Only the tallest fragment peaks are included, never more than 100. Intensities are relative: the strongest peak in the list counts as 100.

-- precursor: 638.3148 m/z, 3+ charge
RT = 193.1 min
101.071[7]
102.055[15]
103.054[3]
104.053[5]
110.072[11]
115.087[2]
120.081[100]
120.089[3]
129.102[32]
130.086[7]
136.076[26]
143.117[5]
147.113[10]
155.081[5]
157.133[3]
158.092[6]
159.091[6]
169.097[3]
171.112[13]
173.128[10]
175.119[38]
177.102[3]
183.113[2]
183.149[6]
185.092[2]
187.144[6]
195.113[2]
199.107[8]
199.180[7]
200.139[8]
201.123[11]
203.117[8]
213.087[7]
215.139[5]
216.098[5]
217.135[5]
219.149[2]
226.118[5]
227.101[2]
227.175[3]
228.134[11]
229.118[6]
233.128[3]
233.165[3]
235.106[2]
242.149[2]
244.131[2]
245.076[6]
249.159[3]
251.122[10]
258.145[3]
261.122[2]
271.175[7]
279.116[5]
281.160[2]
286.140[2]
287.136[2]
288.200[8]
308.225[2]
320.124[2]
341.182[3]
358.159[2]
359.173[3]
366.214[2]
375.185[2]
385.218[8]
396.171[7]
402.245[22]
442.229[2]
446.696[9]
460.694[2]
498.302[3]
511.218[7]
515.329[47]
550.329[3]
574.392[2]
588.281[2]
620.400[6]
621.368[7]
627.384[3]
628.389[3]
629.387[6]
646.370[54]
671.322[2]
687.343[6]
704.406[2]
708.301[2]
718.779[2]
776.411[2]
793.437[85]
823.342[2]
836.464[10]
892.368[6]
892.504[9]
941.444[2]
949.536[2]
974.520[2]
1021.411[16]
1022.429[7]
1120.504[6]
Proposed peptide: TPDKMGFDEVFMINLR (confidence 99%)
Formula: C85H133N21O25S2
Intensity explained: 62%
Protein match: Procollagen galactosyltransferase 1 (COLGALT1, Q8NBJ5)
Location: 334-349
Protein's organism: Homo sapiens
Residues whose order the peaks leave open: T1-P2, D3-K4, G6-D8
Labelled peaks:
| m/z | ion |
|---|---|
| 102.055 | immonium E |
| 104.053 | immonium M |
| 120.081 | immonium F |
| 158.092 | y(1)-NH3 |
| 171.112 | a(2) |
| 175.119 | y(1) |
| 185.092 | int. PD-CO |
| 199.107 | b(2) |
| 200.139 | int. IN-CO |
| 201.123 | int. EV-CO |
| 213.087 | int. PD |
| 228.134 | int. IN |
| 229.118 | int. EV |
| 244.131 | int. DK |
| 245.076 | int. DE |
| 251.122 | int. FM-CO |
| 271.175 | y(2)-NH3 |
| 279.116 | int. FM |
| 286.140 | a(3) |
| 287.136 | b(5)++ |
| 288.200 | y(2) |
| 320.124 | int. GFD |
| 341.182 | int. PDK |
| 359.173 | int. MIN |
| 385.218 | y(3)-NH3 |
| 402.245 | y(3) |
| 442.229 | b(4) |
| 446.696 | b(8)++ |
| 498.302 | y(4)-NH3 |
| 511.218 | b(9)++ |
| 515.329 | y(4) |
| 646.370 | y(5) |
| 776.411 | y(6)-NH3 |
| 793.437 | y(6) |
| 892.504 | y(7) |
| 1120.504 | b(10) |

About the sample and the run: Sample from Homo sapiens. The sample: strain: HUVEC (primary human umbilical vein endothelial cells); material: endothelial cells; treatment: interleukin 1-beta; extract: nuclear protein fraction; method: label-free DDA, Q Exactive. The protein sample was treated with trypsin for digestion. Tandem mass spectra were obtained by HCD.